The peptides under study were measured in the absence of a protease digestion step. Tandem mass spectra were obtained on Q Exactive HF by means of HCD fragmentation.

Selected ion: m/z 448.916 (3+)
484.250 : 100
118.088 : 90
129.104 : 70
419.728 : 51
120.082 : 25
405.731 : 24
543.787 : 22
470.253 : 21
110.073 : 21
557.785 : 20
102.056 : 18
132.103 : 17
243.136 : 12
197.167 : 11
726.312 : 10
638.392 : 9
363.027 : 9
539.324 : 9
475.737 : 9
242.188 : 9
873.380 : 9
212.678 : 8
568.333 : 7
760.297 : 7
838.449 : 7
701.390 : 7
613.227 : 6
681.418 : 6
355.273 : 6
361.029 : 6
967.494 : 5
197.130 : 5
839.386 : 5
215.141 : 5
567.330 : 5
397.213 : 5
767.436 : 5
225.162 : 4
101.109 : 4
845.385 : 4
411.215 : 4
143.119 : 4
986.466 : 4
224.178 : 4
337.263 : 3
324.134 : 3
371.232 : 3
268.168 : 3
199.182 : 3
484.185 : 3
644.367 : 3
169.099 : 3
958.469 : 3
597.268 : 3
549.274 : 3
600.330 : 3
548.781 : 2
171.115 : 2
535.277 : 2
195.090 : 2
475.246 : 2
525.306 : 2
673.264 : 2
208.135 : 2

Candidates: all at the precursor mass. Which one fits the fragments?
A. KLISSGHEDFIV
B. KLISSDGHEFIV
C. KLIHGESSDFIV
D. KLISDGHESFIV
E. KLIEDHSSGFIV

The answer is B.

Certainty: 99%
Fragment annotation:
118.09	y1
242.19	b2
355.27	b3
644.37	b6
701.39	b7
838.45	b8
419.73	b8^2
967.49	b9
484.25	b9^2
557.79	b10^2
224.18	b2-H2O
225.16	b2-NH3
337.26	b3-H2O
411.22	b8-NH3^2
475.25	b9-H2O^2
475.74	b9-NH3^2
548.78	b10-H2O^2
549.27	b10-NH3^2
101.11	a1
195.09	int GH
324.13	int GHE
102.06	E immonium
110.07	H immonium
120.08	F immonium